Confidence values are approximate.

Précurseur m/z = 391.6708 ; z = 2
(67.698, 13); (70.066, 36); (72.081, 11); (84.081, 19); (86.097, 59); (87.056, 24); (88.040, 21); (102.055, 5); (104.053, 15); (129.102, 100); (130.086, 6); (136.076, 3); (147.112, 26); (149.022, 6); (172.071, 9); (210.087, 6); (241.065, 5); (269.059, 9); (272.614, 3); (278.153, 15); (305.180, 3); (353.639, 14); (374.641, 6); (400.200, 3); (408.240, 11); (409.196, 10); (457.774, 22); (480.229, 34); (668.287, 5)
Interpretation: NGMAMMK, probability 99%
Formula: C30H55N9O9S3; Calculated monoisotopic mass: 781.3285 Da; Error: -1.8 ppm; Explained intensity: 53%; Protein: Uncharacterized protein (PP_5391, Q88BZ2); Order taken from the database: none
Fragment annotation: 84.081 [imm. K-NH3], 87.056 [a1], 104.053 [imm. M], 129.102 [y1-H2O], 130.086 [y1-NH3], 147.112 [y1], 172.071 [b2], 278.153 [y2], 409.196 [y3], 480.229 [y4], 668.287 [y6]

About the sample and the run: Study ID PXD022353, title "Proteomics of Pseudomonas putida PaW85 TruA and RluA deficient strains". Species of origin: Pseudomonas putida KT2440. Recorded for this sample: strain: PaW85 (KT2440 isogenic); material: whole cells; genotype: rluA deletion; medium: M9 glucose + casamino acids; time: mid-log phase. Digestion enzyme: trypsin. Spectra were acquired on LTQ Orbitrap XL.